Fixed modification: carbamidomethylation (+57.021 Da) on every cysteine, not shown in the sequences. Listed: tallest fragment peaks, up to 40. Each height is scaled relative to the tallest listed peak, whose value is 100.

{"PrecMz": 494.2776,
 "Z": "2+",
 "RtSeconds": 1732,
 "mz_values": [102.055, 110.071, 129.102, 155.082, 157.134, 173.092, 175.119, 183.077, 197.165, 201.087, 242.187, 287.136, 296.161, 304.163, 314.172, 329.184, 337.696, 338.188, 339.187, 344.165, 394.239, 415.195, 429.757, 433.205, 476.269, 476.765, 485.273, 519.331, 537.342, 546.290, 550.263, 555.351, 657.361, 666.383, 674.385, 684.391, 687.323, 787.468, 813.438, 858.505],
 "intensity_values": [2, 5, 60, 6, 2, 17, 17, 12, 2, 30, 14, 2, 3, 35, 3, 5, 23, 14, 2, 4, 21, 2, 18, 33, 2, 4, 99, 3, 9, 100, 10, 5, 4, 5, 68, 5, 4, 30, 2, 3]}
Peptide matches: {"EALKLEER": "99%"}
Modified residues: none
Calculated mass: 986.5397 Da
Precursor error: +1.0 ppm
Matched intensity: 83%
Bond coverage: 7 of 7
Protein match: Complement C3 (C3, I2CT48)
Species: Macaca mulatta
Measured neutral mass: 986.541 Da
Residues whose order the peaks leave open: none
Matched peaks:
m/z 102.055: a1
m/z 173.092: a2
m/z 175.119: y1
m/z 183.077: b2-H2O
m/z 201.087: b2
m/z 242.187: LK internal
m/z 287.136: y2-NH3
m/z 296.161: b3-H2O
m/z 304.163: y2
m/z 314.172: b3
m/z 329.184: y5-NH3 2+
m/z 337.696: y5 2+
m/z 394.239: y6 2+
m/z 415.195: y3-H2O
m/z 429.757: y7 2+
m/z 433.205: y3
m/z 485.273: precursor-H2O 2+
m/z 537.342: b5-H2O
m/z 546.290: y4
m/z 555.351: b5
m/z 657.361: y5-NH3
m/z 666.383: b6-H2O
m/z 674.385: y5
m/z 684.391: b6
m/z 787.468: y6
m/z 813.438: b7
m/z 858.505: y7

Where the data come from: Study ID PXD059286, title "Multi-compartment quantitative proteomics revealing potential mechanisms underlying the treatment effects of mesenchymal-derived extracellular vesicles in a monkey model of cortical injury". The analysed material came from Macaca mulatta. Aged female rhesus monkeys received a cortical injury to the hand area of primary motor cortex and were given intravenous vehicle (PBS) or mesenchymal stromal cell-derived extracellular vesicles; brain tissue, CSF and plasma proteomes were profiled over time. These runs are depleted plasma collected 14 days after injury, before the second infusion, from six monkeys. Recorded for this sample: material: depleted plasma; health: cortical injury of primary motor cortex; time: 14 days after injury (before second infusion). Digestion of the proteins employed trypsin. Run on Orbitrap Fusion Lumos, fragmented with HCD.